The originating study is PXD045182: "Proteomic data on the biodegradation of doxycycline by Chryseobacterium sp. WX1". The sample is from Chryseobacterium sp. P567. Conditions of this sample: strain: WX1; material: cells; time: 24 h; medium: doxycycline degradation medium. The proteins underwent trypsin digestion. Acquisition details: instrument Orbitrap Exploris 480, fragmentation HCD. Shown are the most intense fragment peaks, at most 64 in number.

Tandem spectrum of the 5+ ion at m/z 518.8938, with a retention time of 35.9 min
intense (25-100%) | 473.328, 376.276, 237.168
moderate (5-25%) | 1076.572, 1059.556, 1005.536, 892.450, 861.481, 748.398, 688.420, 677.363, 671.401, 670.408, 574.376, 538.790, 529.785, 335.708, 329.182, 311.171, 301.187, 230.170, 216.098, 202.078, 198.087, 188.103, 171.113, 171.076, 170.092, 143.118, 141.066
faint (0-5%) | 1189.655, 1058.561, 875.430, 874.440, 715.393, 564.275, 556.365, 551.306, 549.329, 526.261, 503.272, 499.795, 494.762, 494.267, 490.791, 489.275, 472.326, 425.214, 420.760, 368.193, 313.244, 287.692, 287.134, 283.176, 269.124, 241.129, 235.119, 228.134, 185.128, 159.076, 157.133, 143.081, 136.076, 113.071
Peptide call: NTLPHLSELALGGTAVGTGLNTPK[TMT6plex]
Estimated confidence: 90%
Chemical formula: C111[13C]4H193N30[15N]O36
Theoretical neutral mass: 2589.4329 Da
Backbone bonds with an ion: 10 of 23
Source protein: Fumarate hydratase class II (fumC, A0A411DP64)
Residues: 217-240
Neutral mass: 2589.433 Da
Stretches of unproven order: N1-T2, P4-E8, G12-L20
What each peak is:
  141.066 internal GT-H2O
  143.118 internal LG-CO
  157.133 internal LA-CO
  159.076 internal GT
  171.113 internal LG
  185.128 internal LA
  188.103 a2
  198.087 b2-H2O
  216.098 b2
  228.134 internal LN
  230.170 cleaved tag
  235.119 internal PH
  237.168 y2^2
  287.134 internal GGTA
  287.692 y3^2
  301.187 a3
  311.171 b3-H2O
  329.182 b3
  335.708 y4-H2O^2
  376.276 y1
  420.760 y6-H2O^2
  473.328 y2
  494.267 b9-H2O^2
  494.762 b9-NH3^2
  499.795 y8-H2O^2
  503.272 b9^2
  529.785 b10-H2O^2
  538.790 b10^2
  549.329 y9-H2O^2
  556.365 y3-H2O
  564.275 internal PHLSE
  574.376 y3
  670.408 y4-H2O
  677.363 internal PHLSEL
  688.420 y4
  874.440 b8-H2O
  875.430 b8-NH3
  892.450 b8
  1005.536 b9
  1058.561 b10-H2O
  1059.556 b22^2
  1076.572 b10
  1189.655 b11